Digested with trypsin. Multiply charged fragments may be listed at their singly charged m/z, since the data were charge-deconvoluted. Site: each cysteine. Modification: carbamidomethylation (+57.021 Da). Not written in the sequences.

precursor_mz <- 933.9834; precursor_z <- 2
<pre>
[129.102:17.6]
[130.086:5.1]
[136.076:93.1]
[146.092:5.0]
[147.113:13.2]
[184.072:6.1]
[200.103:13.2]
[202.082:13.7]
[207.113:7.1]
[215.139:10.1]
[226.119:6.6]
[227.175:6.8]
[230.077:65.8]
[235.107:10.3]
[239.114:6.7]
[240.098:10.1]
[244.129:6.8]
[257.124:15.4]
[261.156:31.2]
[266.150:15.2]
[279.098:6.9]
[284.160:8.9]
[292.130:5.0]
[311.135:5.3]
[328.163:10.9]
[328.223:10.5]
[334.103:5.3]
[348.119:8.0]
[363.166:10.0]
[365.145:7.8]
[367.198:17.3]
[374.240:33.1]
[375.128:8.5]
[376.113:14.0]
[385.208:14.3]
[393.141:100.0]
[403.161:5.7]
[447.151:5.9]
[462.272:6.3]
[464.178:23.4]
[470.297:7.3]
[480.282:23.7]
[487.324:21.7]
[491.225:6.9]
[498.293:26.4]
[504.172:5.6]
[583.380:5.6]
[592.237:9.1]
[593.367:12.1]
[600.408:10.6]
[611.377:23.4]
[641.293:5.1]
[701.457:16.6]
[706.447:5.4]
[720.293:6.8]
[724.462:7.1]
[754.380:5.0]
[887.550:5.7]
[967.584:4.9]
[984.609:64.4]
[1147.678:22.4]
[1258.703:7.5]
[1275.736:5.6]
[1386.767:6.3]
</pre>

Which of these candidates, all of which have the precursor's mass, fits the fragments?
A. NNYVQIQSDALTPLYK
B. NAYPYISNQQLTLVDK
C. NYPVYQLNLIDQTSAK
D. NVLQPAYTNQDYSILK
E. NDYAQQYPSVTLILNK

E; NDYAQQYPSVTLILNK.

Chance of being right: 99%
Peak identities: 129.102 (y1-H2O), 130.086 (y1-NH3), 136.076 (Imm-Y), 147.113 (y1), 200.103 (int. AQ), 202.082 (a2), 207.113 (int. YA-CO), 215.139 (int. TL), 227.175 (int. LI), 230.077 (b2), 235.107 (int. YA), 244.129 (y2-NH3), 257.124 (int. QQ), 261.156 (y2), 266.150 (int. PSV-H2O), 279.098 (int. DY), 284.160 (int. PSV), 292.130 (int. QY), 328.163 (int. AQQ), 328.223 (int. TLI), 363.166 (int. YAQ), 365.145 (a3), 374.240 (y3), 375.128 (b3-H2O), 376.113 (b3-NH3), 385.208 (int. PSVT), 393.141 (b3), 447.151 (b4-NH3), 464.178 (b4), 470.297 (y4-NH3), 487.324 (y4), 491.225 (int. YAQQ), 498.293 (int. PSVTL), 583.380 (y5-NH3), 592.237 (b5), 600.408 (y5), 611.377 (int. PSVTLI), 701.457 (y6), 720.293 (b6), 887.550 (y8), 967.584 (y9-NH3), 984.609 (y9), 1147.678 (y10), 1258.703 (y11-NH3), 1275.736 (y11), 1386.767 (y12-NH3)